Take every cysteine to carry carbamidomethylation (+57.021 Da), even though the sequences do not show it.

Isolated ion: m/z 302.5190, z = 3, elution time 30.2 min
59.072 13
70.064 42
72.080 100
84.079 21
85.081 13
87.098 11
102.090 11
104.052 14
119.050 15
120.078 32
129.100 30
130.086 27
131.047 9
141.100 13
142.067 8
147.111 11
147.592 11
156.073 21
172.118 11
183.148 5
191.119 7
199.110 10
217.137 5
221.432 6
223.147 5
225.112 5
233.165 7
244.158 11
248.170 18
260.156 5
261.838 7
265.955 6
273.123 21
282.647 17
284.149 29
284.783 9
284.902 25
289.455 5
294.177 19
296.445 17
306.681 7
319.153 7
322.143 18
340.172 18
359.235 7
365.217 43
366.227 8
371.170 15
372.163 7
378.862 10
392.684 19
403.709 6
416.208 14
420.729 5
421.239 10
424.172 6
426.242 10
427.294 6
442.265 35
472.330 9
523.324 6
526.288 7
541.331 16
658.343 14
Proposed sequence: KVVDVAFK
How sure: 75%
Alternative assignments: KELGLAFK (prob. 15%); anything else (prob. 10%)
Precursor neutral mass: 904.535 Da
Ions assigned for the first candidate: V immonium 72.080; y3 365.217; b4 442.265; F immonium 120.078; y1-H2O 129.100; y1-NH3 130.086; K-NH3 immonium 84.079; y2 294.177; b5 541.331; y2++ 147.592; y1 147.111; b6++ 306.681; b5-H2O 523.324

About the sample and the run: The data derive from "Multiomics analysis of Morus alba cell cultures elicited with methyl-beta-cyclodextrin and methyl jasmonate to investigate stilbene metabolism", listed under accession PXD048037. Species: Morus alba. Experimental condition: material: suspension culture cells; extract: total protein, phenol extraction, tryptic digest. Proteolysis: trypsin. Fragmentation was carried out by CID, with 6550 iFunnel Q-TOF LC/MS as the instrument.